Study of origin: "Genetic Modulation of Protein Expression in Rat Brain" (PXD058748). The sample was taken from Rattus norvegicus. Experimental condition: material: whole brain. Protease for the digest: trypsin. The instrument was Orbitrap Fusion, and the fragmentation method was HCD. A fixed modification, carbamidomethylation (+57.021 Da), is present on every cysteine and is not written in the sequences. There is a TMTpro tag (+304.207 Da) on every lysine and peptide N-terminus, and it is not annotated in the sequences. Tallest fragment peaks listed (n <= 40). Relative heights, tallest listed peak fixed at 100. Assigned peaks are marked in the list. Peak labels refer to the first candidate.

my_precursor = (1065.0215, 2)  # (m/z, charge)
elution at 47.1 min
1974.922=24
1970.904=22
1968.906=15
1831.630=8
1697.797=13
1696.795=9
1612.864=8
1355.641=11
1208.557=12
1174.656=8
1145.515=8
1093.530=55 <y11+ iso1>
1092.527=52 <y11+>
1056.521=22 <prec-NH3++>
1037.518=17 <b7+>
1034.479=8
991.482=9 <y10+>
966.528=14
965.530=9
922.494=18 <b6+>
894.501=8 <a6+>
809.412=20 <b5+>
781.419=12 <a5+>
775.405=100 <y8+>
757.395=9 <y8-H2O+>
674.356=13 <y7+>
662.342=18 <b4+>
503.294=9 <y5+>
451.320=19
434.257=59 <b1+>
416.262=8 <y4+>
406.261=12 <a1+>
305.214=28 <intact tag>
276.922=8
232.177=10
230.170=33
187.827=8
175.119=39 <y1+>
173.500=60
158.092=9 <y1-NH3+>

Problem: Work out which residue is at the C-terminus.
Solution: Arginine, R.

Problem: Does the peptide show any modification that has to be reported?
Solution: Negative.

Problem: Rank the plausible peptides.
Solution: EGGNFLDTTDTGNSVAAR
Confidence: confident

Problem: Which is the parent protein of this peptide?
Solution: Probable tRNA methyltransferase 9B (Trmt9b, A6IVK2), residues 341 to 358.

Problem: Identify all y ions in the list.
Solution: y1, y4, y5, y7, y8, y10 and y11.